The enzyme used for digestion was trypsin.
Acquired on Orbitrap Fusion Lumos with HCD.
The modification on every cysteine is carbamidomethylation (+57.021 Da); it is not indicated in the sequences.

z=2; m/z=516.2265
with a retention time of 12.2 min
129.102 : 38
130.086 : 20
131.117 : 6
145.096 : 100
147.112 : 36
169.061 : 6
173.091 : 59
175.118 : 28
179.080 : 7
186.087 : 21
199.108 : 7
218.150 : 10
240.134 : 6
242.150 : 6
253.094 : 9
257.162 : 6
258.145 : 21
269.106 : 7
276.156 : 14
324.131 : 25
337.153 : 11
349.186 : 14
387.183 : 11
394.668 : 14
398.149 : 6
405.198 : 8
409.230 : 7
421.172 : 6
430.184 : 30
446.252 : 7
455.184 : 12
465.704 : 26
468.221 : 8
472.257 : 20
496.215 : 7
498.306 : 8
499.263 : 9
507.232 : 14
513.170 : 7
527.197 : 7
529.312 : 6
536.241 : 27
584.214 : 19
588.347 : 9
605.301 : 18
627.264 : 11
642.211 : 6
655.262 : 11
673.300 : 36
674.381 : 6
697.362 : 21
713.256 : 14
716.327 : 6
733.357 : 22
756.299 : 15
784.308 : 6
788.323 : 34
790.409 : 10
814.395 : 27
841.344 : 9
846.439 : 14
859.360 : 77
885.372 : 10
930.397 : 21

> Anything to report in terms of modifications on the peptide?
The answer is no.

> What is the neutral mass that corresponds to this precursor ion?
The expression (m/z − 1.00728) × 2 evaluates to 1030.438 Da.

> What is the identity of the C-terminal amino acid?
That is lysine (K).

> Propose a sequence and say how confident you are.
1. TAADHMEEK [99%]

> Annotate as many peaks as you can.
y1 at 147.112, y2 at 276.156, y3 at 405.198, y4 at 536.241, y5 at 673.300, y5++ at 337.153, y6 at 788.323, y6++ at 394.668, y7 at 859.360, y7++ at 430.184, y8 at 930.397, y8++ at 465.704, b2 at 173.091, b5 at 496.215, b6 at 627.264, b7 at 756.299, y1-H2O at 129.102, y1-NH3 at 130.086, y2-H2O at 258.145, y3-H2O at 387.183, y7-H2O at 841.344, y7-H2O++ at 421.172, a2 at 145.096, a5 at 468.221, DH internal at 253.094, HM internal at 269.106, ADH internal at 324.131, HME internal at 398.149

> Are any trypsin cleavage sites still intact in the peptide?
It has none.

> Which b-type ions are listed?
b2, b5, b6 and b7.

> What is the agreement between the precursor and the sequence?
The mass error is -0.5 ppm, as the calculated m/z is 516.2268.

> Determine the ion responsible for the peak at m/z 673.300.
m/z 673.300 = y5; the last 5 residues (HMEEK), charge 1+.